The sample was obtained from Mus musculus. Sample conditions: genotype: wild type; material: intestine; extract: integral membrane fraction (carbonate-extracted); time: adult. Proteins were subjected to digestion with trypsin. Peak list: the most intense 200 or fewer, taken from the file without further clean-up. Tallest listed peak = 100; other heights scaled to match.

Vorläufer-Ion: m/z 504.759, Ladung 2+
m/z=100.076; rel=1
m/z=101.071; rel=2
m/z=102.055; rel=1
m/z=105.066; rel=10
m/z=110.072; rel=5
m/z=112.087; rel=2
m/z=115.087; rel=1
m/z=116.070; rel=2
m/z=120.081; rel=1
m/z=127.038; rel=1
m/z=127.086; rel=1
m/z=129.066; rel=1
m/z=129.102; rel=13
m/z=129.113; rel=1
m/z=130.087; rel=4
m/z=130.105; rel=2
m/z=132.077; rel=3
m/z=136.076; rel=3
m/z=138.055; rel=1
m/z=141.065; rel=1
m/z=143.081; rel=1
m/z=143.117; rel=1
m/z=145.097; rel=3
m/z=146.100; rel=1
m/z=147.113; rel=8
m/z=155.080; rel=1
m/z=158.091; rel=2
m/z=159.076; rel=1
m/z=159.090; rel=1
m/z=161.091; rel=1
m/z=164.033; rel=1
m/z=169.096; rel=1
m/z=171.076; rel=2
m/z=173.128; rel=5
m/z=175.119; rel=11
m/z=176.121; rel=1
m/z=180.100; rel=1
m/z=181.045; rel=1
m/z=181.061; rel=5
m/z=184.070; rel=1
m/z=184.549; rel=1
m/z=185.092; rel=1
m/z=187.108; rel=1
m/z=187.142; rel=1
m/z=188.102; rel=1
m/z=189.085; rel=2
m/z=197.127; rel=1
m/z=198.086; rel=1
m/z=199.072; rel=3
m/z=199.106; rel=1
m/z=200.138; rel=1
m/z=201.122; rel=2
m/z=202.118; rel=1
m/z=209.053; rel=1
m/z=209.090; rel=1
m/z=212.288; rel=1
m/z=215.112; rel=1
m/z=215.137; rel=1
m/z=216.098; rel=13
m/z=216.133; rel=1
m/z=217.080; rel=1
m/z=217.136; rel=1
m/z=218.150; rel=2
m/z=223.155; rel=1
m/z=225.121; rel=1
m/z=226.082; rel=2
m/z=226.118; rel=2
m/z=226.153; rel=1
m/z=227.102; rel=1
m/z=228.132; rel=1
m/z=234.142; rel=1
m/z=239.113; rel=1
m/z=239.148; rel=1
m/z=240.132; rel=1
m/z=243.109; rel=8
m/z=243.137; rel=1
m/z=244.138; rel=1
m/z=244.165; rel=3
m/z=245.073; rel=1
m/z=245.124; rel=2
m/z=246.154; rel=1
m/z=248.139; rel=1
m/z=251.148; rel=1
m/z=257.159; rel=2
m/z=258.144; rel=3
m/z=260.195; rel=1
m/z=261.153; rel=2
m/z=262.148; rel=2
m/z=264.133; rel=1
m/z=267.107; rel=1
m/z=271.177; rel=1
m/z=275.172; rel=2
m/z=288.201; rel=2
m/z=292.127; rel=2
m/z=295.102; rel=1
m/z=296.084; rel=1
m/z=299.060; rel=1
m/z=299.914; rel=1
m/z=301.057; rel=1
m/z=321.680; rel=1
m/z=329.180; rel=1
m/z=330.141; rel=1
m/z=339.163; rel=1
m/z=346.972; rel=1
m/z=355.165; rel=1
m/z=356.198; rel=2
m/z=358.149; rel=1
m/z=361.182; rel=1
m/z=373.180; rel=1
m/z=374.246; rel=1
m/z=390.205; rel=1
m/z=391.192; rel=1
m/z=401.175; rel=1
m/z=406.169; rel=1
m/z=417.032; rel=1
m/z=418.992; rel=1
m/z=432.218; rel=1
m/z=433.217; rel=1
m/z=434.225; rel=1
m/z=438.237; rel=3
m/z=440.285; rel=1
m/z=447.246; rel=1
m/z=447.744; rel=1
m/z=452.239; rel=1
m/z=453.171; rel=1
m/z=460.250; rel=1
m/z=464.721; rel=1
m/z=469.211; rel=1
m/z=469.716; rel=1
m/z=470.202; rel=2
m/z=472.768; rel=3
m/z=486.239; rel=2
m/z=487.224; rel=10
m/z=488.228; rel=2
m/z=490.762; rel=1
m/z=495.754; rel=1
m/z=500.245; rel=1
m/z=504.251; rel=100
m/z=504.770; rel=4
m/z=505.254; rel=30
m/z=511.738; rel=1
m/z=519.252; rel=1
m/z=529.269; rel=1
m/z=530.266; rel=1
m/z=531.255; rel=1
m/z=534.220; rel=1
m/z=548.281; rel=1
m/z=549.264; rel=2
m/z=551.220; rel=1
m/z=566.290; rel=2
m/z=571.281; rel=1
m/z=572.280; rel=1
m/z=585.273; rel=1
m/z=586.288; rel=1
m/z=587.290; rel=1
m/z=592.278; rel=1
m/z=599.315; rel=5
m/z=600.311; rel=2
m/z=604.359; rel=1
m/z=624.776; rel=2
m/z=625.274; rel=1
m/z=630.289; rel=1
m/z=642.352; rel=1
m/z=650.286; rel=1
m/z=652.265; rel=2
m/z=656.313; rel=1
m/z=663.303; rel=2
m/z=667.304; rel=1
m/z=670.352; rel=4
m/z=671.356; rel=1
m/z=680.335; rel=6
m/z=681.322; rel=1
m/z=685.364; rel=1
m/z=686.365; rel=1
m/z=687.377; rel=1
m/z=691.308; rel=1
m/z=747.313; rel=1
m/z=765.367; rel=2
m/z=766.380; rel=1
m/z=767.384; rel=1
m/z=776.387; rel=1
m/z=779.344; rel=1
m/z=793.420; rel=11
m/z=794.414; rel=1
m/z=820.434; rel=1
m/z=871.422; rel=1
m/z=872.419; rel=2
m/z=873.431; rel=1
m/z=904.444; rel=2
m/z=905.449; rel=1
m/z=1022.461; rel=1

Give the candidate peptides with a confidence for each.
SQLNQYQK [99%]

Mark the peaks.
  129.10 y1-H2O+
  216.10 b2+
  793.42 y6+
  147.11 y1+
  680.34 y5+
  130.09 y1-NH3+
  438.24 y3+
  258.14 y2-NH3+
  136.08 immonium Y
  199.07 b2-NH3+
  275.17 y2+
  904.44 y7-NH3+
  663.30 y5-NH3+
  101.07 immonium Q
  566.29 y4+
  549.26 y4-NH3+
  130.11 y1-H2O+ iso1
  257.16 y2-H2O+
  776.39 y6-NH3+
  571.28 b5+
  188.10 a2+
  548.28 y4-H2O+
  198.09 b2-H2O+
  329.18 b3+
  406.17 internal NQY
  495.75 precursor-H2O++
  905.45 y7-NH3+ iso1
  572.28 b5+ iso1